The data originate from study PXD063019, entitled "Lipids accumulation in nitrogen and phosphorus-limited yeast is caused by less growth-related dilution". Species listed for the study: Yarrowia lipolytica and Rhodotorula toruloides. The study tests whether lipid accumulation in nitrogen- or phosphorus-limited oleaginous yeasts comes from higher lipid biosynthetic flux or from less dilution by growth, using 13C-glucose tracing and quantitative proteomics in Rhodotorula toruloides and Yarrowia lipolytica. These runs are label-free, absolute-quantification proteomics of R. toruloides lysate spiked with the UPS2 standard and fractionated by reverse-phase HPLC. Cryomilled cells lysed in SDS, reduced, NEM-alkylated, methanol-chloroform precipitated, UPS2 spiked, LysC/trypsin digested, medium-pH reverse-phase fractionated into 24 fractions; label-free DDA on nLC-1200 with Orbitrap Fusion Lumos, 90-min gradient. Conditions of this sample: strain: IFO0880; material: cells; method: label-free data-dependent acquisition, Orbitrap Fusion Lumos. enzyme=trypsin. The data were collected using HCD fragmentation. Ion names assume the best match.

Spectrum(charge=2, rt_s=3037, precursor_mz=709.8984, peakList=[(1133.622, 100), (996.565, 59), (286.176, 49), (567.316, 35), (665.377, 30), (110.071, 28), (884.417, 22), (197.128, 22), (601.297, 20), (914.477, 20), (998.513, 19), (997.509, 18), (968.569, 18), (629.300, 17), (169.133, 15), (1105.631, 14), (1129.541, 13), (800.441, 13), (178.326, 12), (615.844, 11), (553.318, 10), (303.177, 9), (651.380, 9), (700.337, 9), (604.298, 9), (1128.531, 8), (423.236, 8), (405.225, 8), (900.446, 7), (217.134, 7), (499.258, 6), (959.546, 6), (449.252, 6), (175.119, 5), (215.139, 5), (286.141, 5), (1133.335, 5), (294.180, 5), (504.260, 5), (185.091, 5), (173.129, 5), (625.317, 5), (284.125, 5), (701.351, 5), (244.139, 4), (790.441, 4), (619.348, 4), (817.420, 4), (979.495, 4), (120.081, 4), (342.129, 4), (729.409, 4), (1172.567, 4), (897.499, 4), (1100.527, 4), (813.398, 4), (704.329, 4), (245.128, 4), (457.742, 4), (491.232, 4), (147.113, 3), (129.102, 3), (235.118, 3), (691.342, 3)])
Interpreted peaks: [(286.176, "y3 +PVA"), (423.236, "y4 +H"), (244.139, "b2 +SR"), (729.409, "b6"), (800.441, "b7 +A"), (897.499, "b8 +P"), (449.252, "b8 2+"), (996.565, "b9 +V"), (1133.622, "b10 +H"), (567.316, "b10 2+"), (615.844, "b11 2+ +P"), (665.377, "b12 2+ +V"), (405.225, "y4-H2O"), (968.569, "a9"), (1105.631, "a10"), (169.133, "internal-PV-CO"), (197.128, "internal-PV"), (235.118, "internal-HP"), (110.071, "immonium H"), (120.081, "immonium F")]
Candidates:
  SRPQIFAPVHPVA (near certain)
Matched intensity: 57%
Stretches of unproven order: S1-R2, P3-F6